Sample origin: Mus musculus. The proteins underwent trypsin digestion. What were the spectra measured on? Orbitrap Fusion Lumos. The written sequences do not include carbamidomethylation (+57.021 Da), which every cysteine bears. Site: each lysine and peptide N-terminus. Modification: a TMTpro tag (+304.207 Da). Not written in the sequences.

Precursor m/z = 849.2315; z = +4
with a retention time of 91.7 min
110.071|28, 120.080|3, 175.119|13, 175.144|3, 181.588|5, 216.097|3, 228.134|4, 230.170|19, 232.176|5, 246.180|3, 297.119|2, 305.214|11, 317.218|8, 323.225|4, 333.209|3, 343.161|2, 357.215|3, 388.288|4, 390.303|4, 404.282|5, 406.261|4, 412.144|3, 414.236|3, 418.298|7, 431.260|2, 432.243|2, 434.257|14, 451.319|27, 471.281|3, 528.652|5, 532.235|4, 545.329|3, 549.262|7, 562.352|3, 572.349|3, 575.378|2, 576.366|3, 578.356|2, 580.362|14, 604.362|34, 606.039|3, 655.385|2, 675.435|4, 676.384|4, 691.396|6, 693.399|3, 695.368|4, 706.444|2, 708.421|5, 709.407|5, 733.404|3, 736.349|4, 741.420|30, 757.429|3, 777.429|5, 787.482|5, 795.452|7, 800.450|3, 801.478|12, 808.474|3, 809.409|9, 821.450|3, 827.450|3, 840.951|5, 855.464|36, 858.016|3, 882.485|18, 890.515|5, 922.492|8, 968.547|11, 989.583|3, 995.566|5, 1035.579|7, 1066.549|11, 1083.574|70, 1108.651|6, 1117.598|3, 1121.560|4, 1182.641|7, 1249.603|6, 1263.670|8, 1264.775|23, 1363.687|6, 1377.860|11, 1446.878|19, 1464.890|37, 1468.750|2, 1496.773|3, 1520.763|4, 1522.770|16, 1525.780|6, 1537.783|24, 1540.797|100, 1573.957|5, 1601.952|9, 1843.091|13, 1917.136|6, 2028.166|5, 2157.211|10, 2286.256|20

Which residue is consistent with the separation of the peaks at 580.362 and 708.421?
Difference 128.059, in line with glutamine (Q) (residue mass 128.059).

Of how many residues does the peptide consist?
22 residues in total.

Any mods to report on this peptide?
Negative.

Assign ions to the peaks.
{"1464.89": "b_8", "110.07": "H immonium", "451.32": "y_1", "1264.78": "b_6", "2286.26": "b_15", "1446.88": "b_8-H2O", "882.49": "y_5", "580.36": "y_2", "1843.09": "b_11", "801.48": "b_9(2+)", "1377.86": "b_7", "305.21": "intact tag", "2157.21": "b_14", "1601.95": "b_9", "795.45": "y_4", "418.30": "b_1", "1108.65": "y_7", "691.40": "y_3-NH3", "2028.17": "b_13", "995.57": "y_6", "1573.96": "a_9", "708.42": "y_3", "390.30": "a_1", "800.45": "b_16(3+)", "572.35": "b_10(3+)", "858.02": "b_10(2+)", "562.35": "y_2-H2O", "575.38": "b_5(2+)"}

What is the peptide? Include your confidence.
LKEGLDISHLQGQEELLSSQEK (prob. 99%)
Probably co-isolated: EIETLVEEK (2+), giving b_3 676.38, y_3 709.41, b_4 777.43, y_4 808.47, b_5 890.52, b_6 989.58